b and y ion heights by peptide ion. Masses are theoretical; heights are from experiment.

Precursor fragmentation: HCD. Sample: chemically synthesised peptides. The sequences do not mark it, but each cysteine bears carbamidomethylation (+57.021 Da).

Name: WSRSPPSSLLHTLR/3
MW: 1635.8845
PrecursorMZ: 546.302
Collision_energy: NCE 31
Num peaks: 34
175.12 12 y1
263.66 40 y4++
274.12 2 b2
288.20 6 y2
307.66 14 b5++
320.20 18 y5++
356.18 6 b6++
376.74 6 y6++
389.25 34 y3
399.70 3 b7++
420.26 4 y7++
430.22 3 b3
443.21 11 b8++
499.76 9 b9++
512.30 2 y9++
517.25 7 b4
526.31 100 y4
556.30 3 b10++
560.83 5 y10++
604.34 2 y11++
624.83 5 b11++
639.39 46 y5
675.35 3 b12++
682.39 2 y12++
725.91 10 y13++
731.89 1 b13++
752.48 9 y6
798.39 7 b7
839.51 9 y7
885.42 27 b8
926.54 8 y8
998.51 25 b9
1023.59 4 y9
1111.59 14 b10

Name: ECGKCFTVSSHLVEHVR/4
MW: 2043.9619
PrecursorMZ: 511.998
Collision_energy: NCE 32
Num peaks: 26
175.12 24 y1
206.13 3 y3++
274.19 9 y2
290.08 5 b2
297.17 1 y7+++
320.18 2 y5++
326.18 3 y8+++
355.19 6 y9+++
376.72 6 y6++
411.25 19 y3
445.25 43 y7++
488.77 24 y8++
532.29 100 y9++
540.29 37 y4
566.96 3 y14+++
581.82 70 y10++
585.97 15 y15+++
632.34 40 y11++
635.23 2 b5
639.36 60 y5
705.88 10 y12++
752.44 45 y6
785.89 14 y13++
889.50 7 y7
976.53 3 y8
1063.56 8 y9

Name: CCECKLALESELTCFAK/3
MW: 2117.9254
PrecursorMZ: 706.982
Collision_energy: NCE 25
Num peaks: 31
147.11 12 y1
218.15 4 y2
321.07 15 b2
365.22 10 y3
426.16 15 b6++
450.11 10 b3
461.68 40 b7++
518.22 35 b8++
525.25 25 y4
542.75 3 y9++
582.75 46 b9++
599.29 9 y10++
610.14 10 b4
626.30 63 y5
690.78 33 b11++
738.24 4 b5
739.38 65 y6
747.33 12 b12++
755.40 6 y13++
797.85 4 b13++
835.42 4 y14++
851.32 4 b6
868.42 40 y7
899.94 31 y15++
922.36 37 b7
955.46 100 y8
979.95 4 y16++
1035.44 17 b8
1084.50 58 y9
1164.48 6 b9
1197.58 22 y10

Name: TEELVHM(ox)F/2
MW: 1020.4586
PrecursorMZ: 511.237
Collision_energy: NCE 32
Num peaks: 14
166.09 6 y1
231.10 100 b2
313.12 24 y2
331.67 3 y5++
355.18 5 b6++
360.14 27 b3
428.70 2 b7++
450.18 83 y3
473.22 6 b4
549.25 28 y4
662.33 25 y5
709.35 16 b6
791.38 62 y6
920.42 10 y7

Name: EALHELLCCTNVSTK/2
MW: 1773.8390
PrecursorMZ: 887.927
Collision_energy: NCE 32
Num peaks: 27
147.11 39 y1
201.09 28 b2
248.16 40 y2
335.19 88 y3
434.26 29 y4
451.23 67 b4
483.74 7 b8++
548.30 18 y5
580.27 90 b5
649.35 27 y6
693.36 74 b6
720.83 6 b12++
731.34 100 y12++
787.89 16 y13++
806.44 48 b7
809.38 45 y7
823.41 11 y14++
966.47 27 b8
969.41 85 y8
1082.50 77 y9
1126.50 12 b9
1195.58 86 y10
1227.55 8 b10
1324.62 75 y11
1341.59 21 b11
1440.66 20 b12
1461.68 23 y12

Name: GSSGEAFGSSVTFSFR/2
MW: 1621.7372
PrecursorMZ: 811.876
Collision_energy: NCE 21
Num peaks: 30
145.06 1 b2
175.12 5 y1
289.11 2 b4
322.19 6 y2
409.22 21 y3
418.16 14 b5
489.19 24 b6
556.29 13 y4
567.78 2 y10++
603.30 3 y11++
636.26 33 b7
657.34 29 y5
667.82 2 y12++
693.28 8 b8
696.33 7 y13++
739.85 13 y14++
756.40 12 y6
780.32 8 b9
843.44 24 y7
867.35 3 b10
930.47 23 y8
966.42 6 b11
987.49 100 y9
1067.46 4 b12
1134.56 63 y10
1205.59 37 y11
1214.53 4 b13
1301.56 2 b14
1334.64 4 y12
1391.66 2 y13

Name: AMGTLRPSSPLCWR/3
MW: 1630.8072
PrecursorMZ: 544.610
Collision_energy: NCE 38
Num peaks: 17
175.12 13 y1
203.08 6 b2
260.11 1 b3
361.20 2 y2
366.19 2 y5++
501.74 3 y8++
521.23 5 y3
579.80 3 y9++
634.31 6 y4
636.34 6 y10++
686.86 9 y11++
715.37 100 y12++
731.37 8 y5
780.89 9 y13++
818.40 3 y6
905.43 2 y7
1002.48 27 y8